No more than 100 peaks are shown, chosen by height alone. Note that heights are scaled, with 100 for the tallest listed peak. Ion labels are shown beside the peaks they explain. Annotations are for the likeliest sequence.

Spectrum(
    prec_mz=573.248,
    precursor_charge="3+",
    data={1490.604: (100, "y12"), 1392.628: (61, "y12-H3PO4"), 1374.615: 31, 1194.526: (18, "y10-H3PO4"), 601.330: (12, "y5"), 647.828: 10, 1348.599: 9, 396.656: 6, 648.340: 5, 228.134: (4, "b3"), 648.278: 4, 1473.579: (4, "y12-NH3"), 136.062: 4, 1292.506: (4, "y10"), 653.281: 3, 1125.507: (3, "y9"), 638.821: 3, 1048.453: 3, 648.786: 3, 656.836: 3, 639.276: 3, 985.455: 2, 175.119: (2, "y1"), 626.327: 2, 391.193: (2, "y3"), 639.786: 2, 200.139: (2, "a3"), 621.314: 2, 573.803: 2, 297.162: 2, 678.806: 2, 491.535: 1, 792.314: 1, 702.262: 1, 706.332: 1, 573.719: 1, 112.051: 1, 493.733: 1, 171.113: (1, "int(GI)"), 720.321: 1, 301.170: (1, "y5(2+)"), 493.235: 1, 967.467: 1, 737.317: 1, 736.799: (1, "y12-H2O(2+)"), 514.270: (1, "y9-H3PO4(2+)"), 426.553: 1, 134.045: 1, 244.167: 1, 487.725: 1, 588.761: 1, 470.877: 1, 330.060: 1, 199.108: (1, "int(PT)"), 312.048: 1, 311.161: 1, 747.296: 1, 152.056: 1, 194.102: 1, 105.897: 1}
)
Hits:
  GGIPTS(ph)SRNS(ph)PISER (55%)
  GGIPTSS(ph)RNS(ph)PISER (30%)
  GGIPTS(ph)S(ph)RNSPISER (5%)
The doubt is over which residue is modified.
Protein match: Membrane-associated guanylate kinase, WW and PDZ domain-containing protein 2-like (A0A913XPW5); Species: Exaiptasia diaphana; Measured neutral mass: 1716.722 Da

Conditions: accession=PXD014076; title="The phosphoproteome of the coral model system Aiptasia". This one is from Exaiptasia diaphana. Sample details: material: whole anemones; extract: TiO2 phosphopeptide enrichment after high pH fractionation. Proteins were subjected to digestion with trypsin. Multiply charged fragments may be listed at their singly charged m/z, since the data were charge-deconvoluted.